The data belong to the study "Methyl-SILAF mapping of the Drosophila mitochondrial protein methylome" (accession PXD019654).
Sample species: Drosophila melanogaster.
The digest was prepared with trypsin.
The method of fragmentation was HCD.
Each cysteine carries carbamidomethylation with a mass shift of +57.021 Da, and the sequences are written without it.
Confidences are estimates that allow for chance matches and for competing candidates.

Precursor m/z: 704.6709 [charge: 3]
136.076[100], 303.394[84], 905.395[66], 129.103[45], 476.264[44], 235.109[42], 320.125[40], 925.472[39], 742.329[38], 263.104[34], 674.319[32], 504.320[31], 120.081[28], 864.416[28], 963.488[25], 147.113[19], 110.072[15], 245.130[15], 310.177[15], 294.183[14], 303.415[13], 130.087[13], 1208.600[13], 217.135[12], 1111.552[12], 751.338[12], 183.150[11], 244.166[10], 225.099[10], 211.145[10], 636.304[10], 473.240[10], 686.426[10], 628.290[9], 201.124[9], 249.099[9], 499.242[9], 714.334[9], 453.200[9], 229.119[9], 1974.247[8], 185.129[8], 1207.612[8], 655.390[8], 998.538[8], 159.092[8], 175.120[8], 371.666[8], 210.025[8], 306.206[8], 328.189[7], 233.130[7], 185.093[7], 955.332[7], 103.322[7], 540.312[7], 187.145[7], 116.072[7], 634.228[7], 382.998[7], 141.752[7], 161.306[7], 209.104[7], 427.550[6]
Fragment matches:
y1 +K: 147.113
y2 +Y: 310.177
y3 +Y: 473.240
y4 +Y: 636.304
y5 +D: 751.338
y6 +L: 864.416
y7 +V: 963.488
y9 +PF: 1207.612
b2 +(-17.03)-QH: 249.099
b4 +IH: 499.242
b5 +E: 628.290
b6 +N: 742.329
b6++: 371.666
b7 +Y: 905.395
b7++: 453.200
y1-H2O: 129.103
y1-NH3: 130.087
a6: 714.334
internal-VLD: 328.189
imm. H: 110.072
imm. F: 120.081
imm. Y: 136.076
Top hit: (-17.03)-QHIHENYPFVLDYYYK (confidence 99%)
Elemental formula: C103H134N22O27 | Matched intensity: 43% | Bond coverage: 12 of 15 | Protein: GH19557p (Dmel\CG42371, B7YZZ0) | Residues: 47-62 | Species: Drosophila melanogaster | Stretches of unproven order: Q1-H2, I3-H4, P8-F9